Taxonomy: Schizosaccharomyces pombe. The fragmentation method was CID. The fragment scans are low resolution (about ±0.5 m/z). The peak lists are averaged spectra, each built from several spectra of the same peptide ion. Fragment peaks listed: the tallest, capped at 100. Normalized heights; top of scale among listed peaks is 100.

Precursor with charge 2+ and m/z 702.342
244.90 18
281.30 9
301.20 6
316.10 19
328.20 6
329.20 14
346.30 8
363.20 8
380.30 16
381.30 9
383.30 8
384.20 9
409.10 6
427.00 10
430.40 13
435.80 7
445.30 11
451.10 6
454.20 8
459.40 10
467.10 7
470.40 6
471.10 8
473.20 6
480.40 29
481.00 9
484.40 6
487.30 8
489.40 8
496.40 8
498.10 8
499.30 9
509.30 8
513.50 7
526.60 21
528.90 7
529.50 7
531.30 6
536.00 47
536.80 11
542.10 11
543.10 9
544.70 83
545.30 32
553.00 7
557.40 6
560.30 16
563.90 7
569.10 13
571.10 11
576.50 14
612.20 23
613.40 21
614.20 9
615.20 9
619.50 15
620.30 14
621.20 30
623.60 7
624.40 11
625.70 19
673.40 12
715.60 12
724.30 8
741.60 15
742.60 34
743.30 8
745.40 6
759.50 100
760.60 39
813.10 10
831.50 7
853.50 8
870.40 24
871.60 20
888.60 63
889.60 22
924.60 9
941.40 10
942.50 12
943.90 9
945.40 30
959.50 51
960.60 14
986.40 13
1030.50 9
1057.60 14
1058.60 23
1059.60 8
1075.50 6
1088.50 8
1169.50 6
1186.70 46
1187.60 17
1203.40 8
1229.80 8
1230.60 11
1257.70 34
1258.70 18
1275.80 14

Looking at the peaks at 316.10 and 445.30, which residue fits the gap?
The observed gap, 129.20, agrees with the residue mass of glutamate (E), 129.04.

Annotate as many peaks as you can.
b3 (316.10); y3-H2O (328.20); y3-NH3 (329.20); y3 (346.30); y7++ (380.30); b4 (445.30); y4 (459.40); y9++ (480.40); y10++ (544.70); y7 (759.50); y7 13C (760.60); y8 (888.60); y8 13C (889.60); b9 (945.40); y9 (959.50); y9 13C (960.60); b10 (1058.60); b10 13C (1059.60); y10 (1088.50); b11-NH3 (1169.50); b11 (1186.70); b11 13C (1187.60); b12 (1257.70); b12 13C (1258.70)

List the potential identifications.
- AEDEAESGRIQAK [0.99]

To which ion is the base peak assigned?
It is y7 at m/z 759.50: the last 7 residues (SGRIQAK), charge 1+.